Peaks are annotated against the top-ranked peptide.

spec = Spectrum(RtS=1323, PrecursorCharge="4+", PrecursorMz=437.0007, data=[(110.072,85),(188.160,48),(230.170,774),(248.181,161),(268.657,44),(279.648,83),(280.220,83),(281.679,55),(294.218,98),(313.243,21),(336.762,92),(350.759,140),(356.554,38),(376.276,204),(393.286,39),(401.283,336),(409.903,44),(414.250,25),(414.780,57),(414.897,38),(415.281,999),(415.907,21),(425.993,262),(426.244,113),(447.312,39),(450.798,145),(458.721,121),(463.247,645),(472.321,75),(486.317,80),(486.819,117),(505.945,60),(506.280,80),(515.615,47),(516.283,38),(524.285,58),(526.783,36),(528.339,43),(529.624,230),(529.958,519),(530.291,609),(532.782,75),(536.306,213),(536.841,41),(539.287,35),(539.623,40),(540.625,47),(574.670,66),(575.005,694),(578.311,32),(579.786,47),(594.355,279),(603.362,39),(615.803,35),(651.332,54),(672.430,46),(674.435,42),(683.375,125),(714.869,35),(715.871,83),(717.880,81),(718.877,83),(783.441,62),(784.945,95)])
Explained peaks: 376.276 = y1, 536.306 = y2, 268.657 = y2^2+, 458.721 = y6^2+, 579.786 = y8^2+, 294.218 = b1^2+, 350.759 = b2^2+, 415.281 = b3^2+, 450.798 = b4^2+, 486.317 = b5^2+, 536.841 = b6^2+, 230.170 = intact tag
Matches:
- [TMT6plex]-K[TMT6plex]LEAATDC[Carbamidomethyl]K[TMT6plex] + a sodium ion in place of a proton (+21.982 Da) (site open) - 90%
Precursor neutral mass: 1743.974 Da

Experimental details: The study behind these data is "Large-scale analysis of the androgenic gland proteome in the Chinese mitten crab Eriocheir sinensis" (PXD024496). Sample from Eriocheir sinensis. Experimental condition: material: androgenic gland. The protease here was trypsin. The instrument was Q Exactive HF, and the fragmentation method was HCD.